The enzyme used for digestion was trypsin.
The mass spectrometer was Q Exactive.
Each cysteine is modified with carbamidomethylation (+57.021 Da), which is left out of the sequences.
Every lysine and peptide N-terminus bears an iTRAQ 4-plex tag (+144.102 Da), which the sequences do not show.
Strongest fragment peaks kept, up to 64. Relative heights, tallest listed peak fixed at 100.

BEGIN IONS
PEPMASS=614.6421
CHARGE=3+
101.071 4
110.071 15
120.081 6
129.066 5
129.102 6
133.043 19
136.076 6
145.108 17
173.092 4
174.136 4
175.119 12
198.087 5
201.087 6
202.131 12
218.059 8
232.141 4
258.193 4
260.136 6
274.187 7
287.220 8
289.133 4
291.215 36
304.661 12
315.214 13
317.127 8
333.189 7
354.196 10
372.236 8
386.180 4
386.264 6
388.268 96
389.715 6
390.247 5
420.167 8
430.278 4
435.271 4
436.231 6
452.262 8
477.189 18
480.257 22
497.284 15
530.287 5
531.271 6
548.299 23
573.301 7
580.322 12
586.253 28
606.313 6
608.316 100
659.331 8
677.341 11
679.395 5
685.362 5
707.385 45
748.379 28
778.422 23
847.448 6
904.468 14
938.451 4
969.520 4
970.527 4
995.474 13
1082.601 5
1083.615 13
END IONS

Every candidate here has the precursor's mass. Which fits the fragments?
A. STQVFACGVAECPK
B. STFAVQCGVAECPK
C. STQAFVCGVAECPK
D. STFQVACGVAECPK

The answer is STFQVACGVAECPK, option D.

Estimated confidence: firm, 99%
Ion assignments: 101.07: imm. Q, 120.08: imm. F, 133.04: imm. C(cam), 145.11: cleaved tag, 173.09: internal-AE-CO, 201.09: internal-AE, 218.06: internal-CG, 232.14: b1+, 274.19: y1-NH3+, 291.22: y1+, 317.13: internal-CGV, 333.19: b2+, 388.27: y2+, 452.26: a3+, 480.26: b3+, 530.29: y3-H2O+, 531.27: y3-NH3+, 548.30: y3+, 580.32: a4+, 608.32: b4+, 659.33: y4-H2O+, 677.34: y4+, 707.39: b5+, 748.38: y5+, 778.42: b6+, 847.45: y6+, 904.47: y7+, 938.45: b7+, 995.47: b8+